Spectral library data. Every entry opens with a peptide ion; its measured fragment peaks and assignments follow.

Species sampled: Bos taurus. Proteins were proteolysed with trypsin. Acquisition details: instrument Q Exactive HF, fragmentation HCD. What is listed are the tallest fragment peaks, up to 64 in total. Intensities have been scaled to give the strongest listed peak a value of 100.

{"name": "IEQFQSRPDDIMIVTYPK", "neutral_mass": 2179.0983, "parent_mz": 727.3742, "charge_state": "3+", "mz_values": [110.0713, 120.0807, 129.1023, 130.0847, 136.0756, 147.1130, 175.1190, 197.1286, 201.1229, 215.1388, 217.1367, 226.1562, 233.1282, 243.1336, 244.1657, 245.1319, 260.1953, 261.1245, 272.1714, 274.1872, 371.1936, 375.2343, 407.2268, 508.2738, 549.8091, 598.3361, 607.3451, 609.7800, 625.2950, 641.3266, 705.3443, 709.3694, 719.4162, 720.4315, 721.0447, 721.3713, 767.9006, 772.3580, 789.4054, 831.9335, 832.4244, 846.4009, 851.4625, 885.4440, 902.4547, 902.9529, 905.4608, 918.4551, 959.4861, 969.4856, 976.5056, 984.5150, 1012.0187, 1034.0170, 1034.5046, 1046.5267, 1070.4851, 1098.6093, 1109.5718, 1110.5919, 1193.5648, 1195.6742, 1216.5631, 1694.8300], "intensity_values": [18, 10, 18, 9, 21, 22, 27, 8, 14, 59, 16, 14, 26, 37, 100, 12, 10, 24, 12, 11, 12, 23, 17, 15, 8, 53, 14, 8, 12, 9, 21, 11, 16, 15, 12, 29, 12, 30, 10, 14, 9, 13, 8, 23, 15, 35, 24, 13, 10, 26, 11, 10, 12, 16, 21, 12, 8, 16, 8, 10, 12, 24, 10, 8], "annotation": ["", "F immonium", "y1-H2O", "y1-NH3", "Y immonium", "y1", "", "", "int(VT)", "a2", "int(IM-CO)", "y2-H2O", "int(YP-CO)", "b2", "y2", "int(IM)", "", "int(YP)", "", "", "b3", "", "y3", "y4", "", "", "y5", "", "", "", "", "", "", "y6", "", "prec-H2O^3+", "y13^2+", "", "", "y14^2+", "", "", "y7", "", "", "", "y15^2+", "", "", "y16^2+", "", "", "", "y17^2+", "", "", "", "", "", "", "", "", "b10", ""]}
How sure: 99%

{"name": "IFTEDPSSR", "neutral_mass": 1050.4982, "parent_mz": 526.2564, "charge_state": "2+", "mz_values": [110.0714, 120.0810, 129.1023, 130.0864, 133.0426, 136.0750, 147.1130, 175.1185, 181.0601, 185.1643, 199.1803, 226.0822, 227.1753, 233.1323, 233.1672, 234.1449, 235.1194, 240.1350, 244.0945, 249.1254, 251.1505, 258.1454, 261.1617, 262.1523, 276.1562, 294.6476, 298.2127, 327.2024, 342.1823, 347.0985, 363.1763, 377.7036, 386.1105, 393.1016, 413.2195, 423.2242, 446.2345, 447.7642, 451.2288, 469.7620, 501.1416, 534.2542, 546.2977, 551.2869, 561.2609, 563.2489, 611.8521, 641.2972, 666.3079, 683.3568, 690.2993, 692.3005, 724.9017, 754.3934, 786.7629, 791.3525, 792.3724, 810.4316, 810.7667, 825.4308, 826.3430, 838.3891, 877.5038, 938.4131], "intensity_values": [60, 25, 43, 22, 16, 10, 58, 34, 16, 12, 59, 30, 24, 14, 29, 17, 29, 11, 9, 9, 12, 35, 10, 13, 25, 12, 14, 15, 46, 25, 18, 14, 18, 10, 30, 28, 75, 16, 18, 17, 12, 29, 55, 16, 15, 11, 16, 10, 30, 40, 13, 17, 17, 34, 10, 68, 14, 9, 12, 100, 9, 12, 11, 22], "annotation": ["", "F immonium", "", "", "", "", "", "y1", "", "", "", "", "", "", "a2", "", "", "", "", "", "", "", "b2", "y2", "", "", "", "", "", "", "", "", "", "", "", "", "y4", "", "", "", "", "", "", "", "y5", "", "", "", "", "", "y6", "", "", "", "", "y7", "", "", "", "", "", "", "", "y8"]}
How sure: 99%

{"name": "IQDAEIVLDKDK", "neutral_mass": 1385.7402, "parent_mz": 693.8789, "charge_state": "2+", "mz_values": [127.0867, 129.1021, 131.1180, 136.0757, 147.1131, 155.0815, 171.0760, 175.1187, 183.1486, 225.1231, 226.1180, 227.1041, 242.1498, 244.0938, 244.1298, 246.1553, 262.1404, 268.1289, 316.1139, 353.2197, 357.1743, 357.6983, 390.2345, 427.1471, 429.1982, 444.1726, 493.2375, 505.2608, 521.2915, 528.2674, 543.3275, 618.3443, 628.3303, 628.8240, 637.3374, 676.3514, 714.3862, 717.4111, 718.3387, 731.3807, 746.8935, 747.3979, 775.3586, 793.3431, 795.4269, 795.9187, 830.4985, 842.4463, 876.4488, 903.4672, 941.5255, 959.5425, 981.4441, 1004.5022, 1018.4571, 1030.5743, 1094.5271, 1112.5765, 1127.5992, 1145.6008, 1256.6215, 1257.6132, 1273.6542, 1274.6406], "intensity_values": [9, 20, 24, 9, 11, 12, 10, 27, 16, 20, 14, 14, 43, 25, 12, 14, 15, 13, 16, 10, 24, 14, 23, 10, 17, 9, 11, 30, 10, 13, 11, 35, 18, 26, 12, 13, 35, 42, 14, 29, 14, 16, 10, 14, 10, 12, 30, 28, 18, 16, 9, 22, 11, 9, 10, 28, 13, 14, 10, 100, 15, 17, 9, 12], "annotation": ["", "y1-H2O", "", "", "y1", "", "", "", "", "b2-NH3", "", "", "b2", "int(QD)", "y2-H2O", "", "y2", "", "int(DAE)", "", "b3", "", "y3", "", "int(DAEI)", "int(QDAE)", "", "y4", "", "", "", "y5", "y11-H2O^2+", "y11-NH3^2+", "y11^2+", "", "", "y6", "", "", "", "", "", "", "", "", "y7", "", "", "", "y8-H2O", "y8", "", "", "", "y9", "", "", "y10-H2O", "y10", "y11-NH3", "", "y11", ""]}
How sure: 99%